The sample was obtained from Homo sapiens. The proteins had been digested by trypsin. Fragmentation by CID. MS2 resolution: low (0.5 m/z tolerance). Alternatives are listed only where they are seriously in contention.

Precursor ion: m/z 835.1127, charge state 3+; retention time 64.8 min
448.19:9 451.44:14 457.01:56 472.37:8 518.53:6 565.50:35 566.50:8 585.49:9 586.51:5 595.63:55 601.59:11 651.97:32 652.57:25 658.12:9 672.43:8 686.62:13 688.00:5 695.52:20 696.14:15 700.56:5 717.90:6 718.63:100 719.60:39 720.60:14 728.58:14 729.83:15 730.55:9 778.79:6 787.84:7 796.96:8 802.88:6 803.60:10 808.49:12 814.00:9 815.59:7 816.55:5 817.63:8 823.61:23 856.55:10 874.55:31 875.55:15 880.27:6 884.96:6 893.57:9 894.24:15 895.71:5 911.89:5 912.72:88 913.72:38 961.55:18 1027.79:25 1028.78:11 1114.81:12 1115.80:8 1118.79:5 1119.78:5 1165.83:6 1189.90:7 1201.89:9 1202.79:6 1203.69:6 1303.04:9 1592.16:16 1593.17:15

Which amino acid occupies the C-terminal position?
Lysine, written K.

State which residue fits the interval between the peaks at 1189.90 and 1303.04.
Spacing 113.14 -> leucine or isoleucine (L/I), residue mass 113.08.

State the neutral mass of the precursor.
2502.316 Da, obtained as 3 × (m/z − 1.00728).

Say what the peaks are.
451.44 = y1 | 457.01 = y5++ | 518.53 = b2 | 565.50 = y2 | 566.50 = y2 isotope | 595.63 = b9++ | 601.59 = y8++ | 651.97 = b10++ | 658.12 = y9++ | 686.62 = b11-H2O++ | 695.52 = b11++ | 700.56 = b4-H2O | 718.63 = b4 | 719.60 = b4 isotope | 728.58 = y3 | 893.57 = y14++ | 895.71 = y5-NH3 | 912.72 = y5 | 913.72 = y5 isotope | 1027.79 = y6 | 1028.78 = y6 isotope | 1114.81 = y7 | 1115.80 = y7 isotope | 1118.79 = b8 | 1189.90 = b9 | 1201.89 = y8 | 1202.79 = y8 isotope | 1303.04 = b10

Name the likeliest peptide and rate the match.
[+304.2071]-NVSIPSSEALSSDPSYNK[+304.2071], probability 0.99

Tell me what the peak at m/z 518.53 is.
m/z: 518.53 | Ion: b2 | Description: the first 2 residues (NV), charge 1+